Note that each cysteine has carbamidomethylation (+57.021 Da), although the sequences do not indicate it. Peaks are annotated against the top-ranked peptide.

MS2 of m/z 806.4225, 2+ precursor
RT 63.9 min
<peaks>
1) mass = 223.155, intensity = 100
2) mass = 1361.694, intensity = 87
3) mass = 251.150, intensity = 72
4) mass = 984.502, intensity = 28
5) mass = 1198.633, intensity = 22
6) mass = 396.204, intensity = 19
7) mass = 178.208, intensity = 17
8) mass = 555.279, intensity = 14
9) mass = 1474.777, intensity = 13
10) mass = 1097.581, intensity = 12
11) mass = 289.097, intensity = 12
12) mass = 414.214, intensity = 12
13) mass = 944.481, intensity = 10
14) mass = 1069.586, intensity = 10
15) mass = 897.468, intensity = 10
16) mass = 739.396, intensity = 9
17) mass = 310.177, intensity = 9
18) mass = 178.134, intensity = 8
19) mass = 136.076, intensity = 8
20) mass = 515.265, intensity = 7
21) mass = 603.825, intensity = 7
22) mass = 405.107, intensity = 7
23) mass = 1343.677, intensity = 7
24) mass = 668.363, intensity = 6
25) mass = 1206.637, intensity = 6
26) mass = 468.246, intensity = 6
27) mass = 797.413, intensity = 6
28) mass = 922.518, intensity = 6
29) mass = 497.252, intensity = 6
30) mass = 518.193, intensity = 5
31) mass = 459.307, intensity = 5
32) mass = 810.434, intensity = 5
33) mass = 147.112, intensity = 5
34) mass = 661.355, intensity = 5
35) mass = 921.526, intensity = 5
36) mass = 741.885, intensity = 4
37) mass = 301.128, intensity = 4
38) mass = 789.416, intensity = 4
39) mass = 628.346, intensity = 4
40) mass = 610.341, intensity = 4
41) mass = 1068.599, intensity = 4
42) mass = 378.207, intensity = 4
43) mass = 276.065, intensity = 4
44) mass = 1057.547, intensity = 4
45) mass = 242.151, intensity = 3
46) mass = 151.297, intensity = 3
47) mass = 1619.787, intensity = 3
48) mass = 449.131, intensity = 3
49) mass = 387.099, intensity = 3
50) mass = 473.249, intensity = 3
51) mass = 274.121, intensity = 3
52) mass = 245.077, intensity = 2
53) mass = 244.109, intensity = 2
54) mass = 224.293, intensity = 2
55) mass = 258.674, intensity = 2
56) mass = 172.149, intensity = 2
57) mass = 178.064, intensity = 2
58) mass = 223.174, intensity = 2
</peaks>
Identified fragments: y1 +K at 147.11, y2 +Y at 310.18, y4 +AS at 468.25, y5 +S at 555.28, y6 +L at 668.36, y7 +A at 739.40, y8 +A at 810.43, y9 +S at 897.47, y10 +S at 984.50, y11 +I at 1097.58, y12 +T at 1198.63, y13 +Y at 1361.69, y14 +I at 1474.78, b2 +HI at 251.15, b3 +Y at 414.21, b4 +T at 515.27, b5 +I at 628.35, b9 at 944.48, y13-H2O at 1343.68, b3-H2O at 396.20, b4-H2O at 497.25, b5-H2O at 610.34, a2 at 223.16, prec-H2O^2 at 797.41, immonium Y at 136.08
Best hit: HIYTISSAALSASYK
Probability correct: 99%
Other possibilities: -
Chemical formula: C73H114N18O23; Theoretical neutral mass: 1610.8304 Da; Explained intensity: 75%; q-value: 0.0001; Order not fixed by the main ion series: A12-S13

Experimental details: Species of origin: Macaca mulatta. Sample details: material: depleted plasma; health: cortical injury of primary motor cortex; time: 14 days after injury (before second infusion). Proteolysis: trypsin. How were the spectra acquired? On Orbitrap Fusion Lumos, using HCD.